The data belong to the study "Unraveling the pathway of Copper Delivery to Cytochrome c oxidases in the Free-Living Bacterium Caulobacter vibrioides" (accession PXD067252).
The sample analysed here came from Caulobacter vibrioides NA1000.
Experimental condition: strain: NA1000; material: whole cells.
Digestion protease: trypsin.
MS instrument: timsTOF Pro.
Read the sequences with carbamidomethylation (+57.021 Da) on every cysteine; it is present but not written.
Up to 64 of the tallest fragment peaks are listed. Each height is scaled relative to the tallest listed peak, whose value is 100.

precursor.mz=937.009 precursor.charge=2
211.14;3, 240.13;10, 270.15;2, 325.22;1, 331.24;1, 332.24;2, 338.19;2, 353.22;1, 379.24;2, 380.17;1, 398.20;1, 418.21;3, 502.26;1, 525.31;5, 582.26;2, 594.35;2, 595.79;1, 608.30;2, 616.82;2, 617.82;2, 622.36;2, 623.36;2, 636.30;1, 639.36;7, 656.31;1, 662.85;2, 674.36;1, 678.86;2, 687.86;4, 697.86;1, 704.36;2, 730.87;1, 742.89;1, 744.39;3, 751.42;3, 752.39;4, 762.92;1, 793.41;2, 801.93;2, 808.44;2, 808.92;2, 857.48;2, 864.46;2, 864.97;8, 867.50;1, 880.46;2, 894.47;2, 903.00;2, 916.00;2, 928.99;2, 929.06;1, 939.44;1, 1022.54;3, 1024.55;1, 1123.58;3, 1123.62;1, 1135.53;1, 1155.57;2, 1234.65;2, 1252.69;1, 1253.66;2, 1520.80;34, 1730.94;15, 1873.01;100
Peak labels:
m/z 331.24: y3 +ALK
m/z 525.31: y5 +GH
m/z 639.36: y6 +N
m/z 1022.54: y9 +HFV
m/z 1123.62: y10 +T
m/z 1520.80: y14
m/z 1730.94: y16 +PI
m/z 240.13: b3 +AAP
m/z 353.22: b4 +I
m/z 622.36: b7 +PTA
m/z 1234.65: b12
m/z 617.82: y11-NH3^2
m/z 752.39: y14-NH3^2
m/z 808.44: y15-H2O^2
m/z 808.92: y15-NH3^2
m/z 1873.01: prec
m/z 270.15: internal PTA
m/z 398.20: internal PTAQ
m/z 418.21: internal FVNG
Putative peptide: AAPIPTAQTHFVNGHALK (prob. 99%)
PTMs: none | Chemical formula: C85H133N25O23 | Monoisotopic mass: 1872.0006 Da | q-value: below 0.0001 | Protein match: Peptide methionine sulfoxide reductase MsrA 1 (msrA1, Q9A9I6) | Protein positions: 21-38 | Taxon: Caulobacter vibrioides | Stretches of unproven order: P5-A7, H10-V12, G14-H15, A16-K18